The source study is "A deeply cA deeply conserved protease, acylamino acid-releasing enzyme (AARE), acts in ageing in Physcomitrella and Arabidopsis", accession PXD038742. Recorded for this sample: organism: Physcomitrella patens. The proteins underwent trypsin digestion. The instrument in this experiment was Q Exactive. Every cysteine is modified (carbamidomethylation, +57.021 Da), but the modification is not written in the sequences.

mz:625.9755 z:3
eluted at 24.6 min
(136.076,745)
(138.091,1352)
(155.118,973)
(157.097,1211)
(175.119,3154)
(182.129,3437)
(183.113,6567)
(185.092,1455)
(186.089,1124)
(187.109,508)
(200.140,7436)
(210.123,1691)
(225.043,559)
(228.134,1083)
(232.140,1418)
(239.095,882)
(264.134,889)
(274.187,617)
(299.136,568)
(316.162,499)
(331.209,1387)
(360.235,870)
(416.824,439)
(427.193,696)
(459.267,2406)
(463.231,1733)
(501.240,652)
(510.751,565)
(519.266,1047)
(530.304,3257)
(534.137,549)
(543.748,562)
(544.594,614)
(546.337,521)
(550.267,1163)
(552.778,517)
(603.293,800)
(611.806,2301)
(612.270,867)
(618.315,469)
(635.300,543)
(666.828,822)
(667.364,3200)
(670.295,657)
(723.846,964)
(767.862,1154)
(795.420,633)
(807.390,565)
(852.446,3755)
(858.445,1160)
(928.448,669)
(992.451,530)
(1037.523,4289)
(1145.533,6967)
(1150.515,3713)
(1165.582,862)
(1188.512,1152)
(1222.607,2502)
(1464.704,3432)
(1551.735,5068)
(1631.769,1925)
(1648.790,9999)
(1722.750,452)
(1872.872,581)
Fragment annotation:
175.12: y1
274.19: y2
331.21: y3
459.27: y4
530.30: y5
667.36: y6
795.42: y7
852.45: y8
1037.52: y10
519.27: y10²⁺
1165.58: y11
1222.61: y12
611.81: y12²⁺
1464.70: y15
1551.74: y16
1648.79: y17
550.27: y17³⁺
228.13: b2
510.75: y10-NH3²⁺
603.29: y12-NH3²⁺
767.86: y16-NH3²⁺
1631.77: y17-NH3
210.12: b2-H2O
200.14: a2
157.10: GV internal
185.09: PS internal
186.09: GQ internal
299.14: PSGG internal
427.19: PSGGQ internal
Peptide: QVPSGGQGQGQGQHAQGVR
P(correct): 0.99
Formula: C75H122N30O27 | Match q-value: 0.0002 | Source protein: RRM domain-containing protein (LOC112285690, A0A2K1K713) | Neutral mass: 1874.905 Da | Order not shown by the fragments: Q1-V2, G5-Q7, G10-Q11